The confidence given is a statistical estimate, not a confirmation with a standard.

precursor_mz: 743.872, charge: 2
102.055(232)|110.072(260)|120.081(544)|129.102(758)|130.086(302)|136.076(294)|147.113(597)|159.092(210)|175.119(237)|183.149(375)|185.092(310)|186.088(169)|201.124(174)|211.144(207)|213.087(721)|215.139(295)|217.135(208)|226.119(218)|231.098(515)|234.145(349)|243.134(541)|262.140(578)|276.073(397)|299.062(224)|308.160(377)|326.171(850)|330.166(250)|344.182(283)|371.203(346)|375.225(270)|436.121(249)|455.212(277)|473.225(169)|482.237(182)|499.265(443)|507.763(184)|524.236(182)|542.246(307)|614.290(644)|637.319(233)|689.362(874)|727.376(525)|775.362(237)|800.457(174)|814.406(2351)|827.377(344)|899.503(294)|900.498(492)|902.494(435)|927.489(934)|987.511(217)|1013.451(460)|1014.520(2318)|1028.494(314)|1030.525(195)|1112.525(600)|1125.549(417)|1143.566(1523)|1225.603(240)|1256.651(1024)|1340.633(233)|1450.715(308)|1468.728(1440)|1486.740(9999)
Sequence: ETLESLSLDQHSK
Estimated confidence: 99%
Modified residues: none
Chemical formula: C62H103N17O25
Intensity explained: 70%
Cleavages seen: 11 of 12
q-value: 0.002
Peptide ends: one end was not made by the enzyme
Order not shown by the fragments: E1-T2
Matched peaks:
102.055	a1+
110.072	H immonium
129.102	y1-H2O+
130.086	y1-NH3+
147.113	y1+
201.124	int SL
213.087	b2-H2O+
215.139	int TL
231.098	b2+
234.145	y2+
243.134	int LE
326.171	b3-H2O+
330.166	int LES
344.182	b3+
371.203	y3+
455.212	b4-H2O+
473.225	b4+
482.237	y4-NH3+
499.265	y4+
507.763	y9++
542.246	b5-H2O+
614.290	y5+
727.376	y6+
814.406	y7+
927.489	y8+
1014.520	y9+
1125.549	y10-H2O+
1143.566	y10+
1256.651	y11+
1340.633	b12+
1486.740	parent+

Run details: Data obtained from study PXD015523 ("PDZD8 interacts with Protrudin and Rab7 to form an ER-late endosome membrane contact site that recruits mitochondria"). The biological material was derived from Homo sapiens. Sample details: strain: HCT116; material: cells; treatment: DSP crosslinking; extract: immunoprecipitation, on-bead tryptic digest. Protease used: trypsin. The mass spectrometer was Q Exactive Plus. Fragments with a clear isotope pattern were recalculated as singly charged ions.